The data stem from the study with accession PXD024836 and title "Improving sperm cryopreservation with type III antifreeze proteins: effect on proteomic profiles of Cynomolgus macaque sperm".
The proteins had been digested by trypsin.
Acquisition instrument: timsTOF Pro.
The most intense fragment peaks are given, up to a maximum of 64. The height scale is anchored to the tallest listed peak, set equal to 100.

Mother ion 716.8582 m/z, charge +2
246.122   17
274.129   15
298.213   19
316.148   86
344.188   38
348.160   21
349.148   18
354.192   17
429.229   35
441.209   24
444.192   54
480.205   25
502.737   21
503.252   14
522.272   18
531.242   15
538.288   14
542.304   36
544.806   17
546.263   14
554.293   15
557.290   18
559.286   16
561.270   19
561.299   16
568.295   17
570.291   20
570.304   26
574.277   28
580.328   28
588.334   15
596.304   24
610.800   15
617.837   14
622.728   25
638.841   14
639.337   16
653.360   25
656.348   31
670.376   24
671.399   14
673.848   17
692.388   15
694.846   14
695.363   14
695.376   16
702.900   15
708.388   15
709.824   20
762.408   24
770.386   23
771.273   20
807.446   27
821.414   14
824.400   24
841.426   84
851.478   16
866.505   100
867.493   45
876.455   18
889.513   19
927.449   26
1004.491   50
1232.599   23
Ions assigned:
ion	m/z
b3+	316.148
int(YAN)	349.148
b4+	429.229
y3+	444.192
y4+	557.290
y9++	559.286
b5-H2O+	574.277
y5+	656.348
y6+	770.386
y7-NH3+	824.400
y7+	841.426
b8+	876.455
y8+	1004.491
y10+	1232.599
Peptide: SLDLYANVIHC[Carbamidomethyl]K 99%
PTMs: carbamidomethylation on C11
Formula: C63H101N17O19S
Theoretical neutral mass: 1431.7180 Da
Precursor error: -11.3 ppm
Bond coverage: 8 of 11
Residues whose order the peaks leave open: S1-L2, H10-K12